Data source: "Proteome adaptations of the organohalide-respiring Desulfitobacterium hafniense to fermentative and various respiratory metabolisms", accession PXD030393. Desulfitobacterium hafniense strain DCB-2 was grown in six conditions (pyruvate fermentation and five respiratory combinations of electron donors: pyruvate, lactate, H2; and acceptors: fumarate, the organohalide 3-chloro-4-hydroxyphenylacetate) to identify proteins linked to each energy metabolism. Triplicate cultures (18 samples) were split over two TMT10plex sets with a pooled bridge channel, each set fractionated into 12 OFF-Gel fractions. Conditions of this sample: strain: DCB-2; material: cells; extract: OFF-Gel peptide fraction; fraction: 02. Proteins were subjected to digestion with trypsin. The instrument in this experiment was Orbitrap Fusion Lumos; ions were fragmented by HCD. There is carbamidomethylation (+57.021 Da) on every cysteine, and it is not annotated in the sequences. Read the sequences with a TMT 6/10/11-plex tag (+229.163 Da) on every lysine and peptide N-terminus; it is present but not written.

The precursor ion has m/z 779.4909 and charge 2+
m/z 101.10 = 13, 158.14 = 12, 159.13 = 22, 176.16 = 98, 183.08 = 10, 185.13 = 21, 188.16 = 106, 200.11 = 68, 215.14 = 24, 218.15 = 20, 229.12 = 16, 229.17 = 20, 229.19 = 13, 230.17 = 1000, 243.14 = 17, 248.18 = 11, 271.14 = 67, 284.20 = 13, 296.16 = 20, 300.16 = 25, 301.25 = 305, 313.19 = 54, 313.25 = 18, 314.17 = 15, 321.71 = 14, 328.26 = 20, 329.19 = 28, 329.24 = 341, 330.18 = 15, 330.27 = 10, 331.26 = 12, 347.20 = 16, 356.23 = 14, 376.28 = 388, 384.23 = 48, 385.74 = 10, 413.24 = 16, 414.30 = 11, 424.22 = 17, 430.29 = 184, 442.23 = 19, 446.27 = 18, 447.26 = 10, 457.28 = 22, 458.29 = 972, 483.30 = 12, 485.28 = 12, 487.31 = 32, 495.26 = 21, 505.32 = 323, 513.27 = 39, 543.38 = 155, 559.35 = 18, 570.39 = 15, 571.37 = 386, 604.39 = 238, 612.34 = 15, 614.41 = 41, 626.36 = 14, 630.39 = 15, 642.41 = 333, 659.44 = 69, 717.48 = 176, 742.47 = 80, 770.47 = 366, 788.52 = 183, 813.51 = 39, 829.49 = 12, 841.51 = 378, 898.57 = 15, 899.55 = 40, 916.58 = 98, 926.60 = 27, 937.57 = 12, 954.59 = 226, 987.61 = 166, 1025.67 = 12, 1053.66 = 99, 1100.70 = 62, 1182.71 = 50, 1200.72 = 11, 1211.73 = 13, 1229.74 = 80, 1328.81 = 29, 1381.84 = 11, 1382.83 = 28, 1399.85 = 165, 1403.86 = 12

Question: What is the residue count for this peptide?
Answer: Residues: 10.

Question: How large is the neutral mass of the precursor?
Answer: With 1.00728 as the proton mass, (m/z − 1.00728) × 2 = 1556.967 Da.

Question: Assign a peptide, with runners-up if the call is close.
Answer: VEIAQALVEK, 99%

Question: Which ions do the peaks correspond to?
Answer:
  230.17 tag ion
  458.29 b2
  376.28 y1
  571.37 b3
  841.51 b6
  770.47 b5
  329.24 b1
  642.41 b4
  505.32 y2
  301.25 a1
  604.39 y3
  954.59 b7
  430.29 a2
  788.52 y5
  717.48 y4
  987.61 y7
  543.38 a3
  1053.66 b8
  916.58 y6
  742.47 a5
  1229.74 y9
  200.11 internal AQ
  271.14 internal AQA
  1100.70 y8
  313.19 internal IAQ
  1182.71 b9
  384.23 internal IAQA
  614.41 a4
  899.55 y6-NH3
  813.51 a6
  487.31 y2-H2O
  926.60 a7
  215.14 internal EI-CO
  185.13 internal IA
  296.16 internal EIA-H2O
  442.23 internal EIAQ
  243.14 internal EI
  413.24 internal ALVE
  229.12 internal VE
  314.17 internal EIA
  898.57 y6-H2O
  1211.73 y9-H2O
  284.20 internal ALV
  1025.67 a8
  937.57 b7-NH3

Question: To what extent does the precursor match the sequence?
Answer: Calculated m/z 779.4844 implies an error of +8.3 ppm.

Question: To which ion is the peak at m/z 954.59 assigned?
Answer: Peak m/z 954.59 -> b7: the first 7 residues (VEIAQAL), charge 1+.

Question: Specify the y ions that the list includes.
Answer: y1, y2, y3, y4, y5, y6, y7, y8 and y9.

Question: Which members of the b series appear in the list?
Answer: b1, b2, b3, b4, b5, b6, b7, b8 and b9.